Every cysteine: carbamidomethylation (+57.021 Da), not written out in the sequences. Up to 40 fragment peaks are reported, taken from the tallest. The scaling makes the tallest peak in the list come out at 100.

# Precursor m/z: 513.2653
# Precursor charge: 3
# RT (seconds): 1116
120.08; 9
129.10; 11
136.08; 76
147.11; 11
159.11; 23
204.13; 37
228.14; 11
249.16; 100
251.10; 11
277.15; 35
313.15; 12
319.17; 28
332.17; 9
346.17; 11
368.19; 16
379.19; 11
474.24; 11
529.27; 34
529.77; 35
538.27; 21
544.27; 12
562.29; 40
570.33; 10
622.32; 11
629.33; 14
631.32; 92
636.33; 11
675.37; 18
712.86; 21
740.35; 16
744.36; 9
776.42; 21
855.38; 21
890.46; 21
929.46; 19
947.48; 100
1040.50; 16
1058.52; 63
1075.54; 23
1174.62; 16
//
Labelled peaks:
m/z 129.10: y1-H2O
m/z 136.08: imm(Y)
m/z 147.11: y1
m/z 204.13: y2
m/z 228.14: internal VQ
m/z 249.16: a2
m/z 251.10: internal YS
m/z 277.15: b2
m/z 319.17: y3
m/z 346.17: b3-H2O
m/z 474.24: y9++
m/z 529.27: y10-H2O++
m/z 529.77: y10-NH3++
m/z 538.27: y10++
m/z 544.27: y5-H2O
m/z 562.29: y5
m/z 622.32: y12-H2O++
m/z 631.32: y12++
m/z 675.37: y6
m/z 712.86: y13++
m/z 744.36: b7-H2O
m/z 776.42: y7
m/z 890.46: y8
m/z 929.46: y9-H2O
m/z 947.48: y9
m/z 1058.52: y10-NH3
m/z 1075.54: y10
m/z 1174.62: y11
Hits: {"LYSVQGNTLKDDGK": "99%"}
PTMs: none
Molecular formula: C66H108N18O24
Monoisotopic mass: 1536.7784 Da
Mass error: -2.8 ppm
Share of listed intensity explained: 84%
Bond coverage: 12 of 13
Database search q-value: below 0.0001
Order taken from the database: K10-D11

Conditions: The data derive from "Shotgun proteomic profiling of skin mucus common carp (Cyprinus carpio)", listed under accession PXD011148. organism=Cyprinus carpio. The sample: material: skin mucus; treatment: non-exposed control; group: non-exposed control. The digestion used trypsin. Instrument of acquisition: TripleTOF 5600.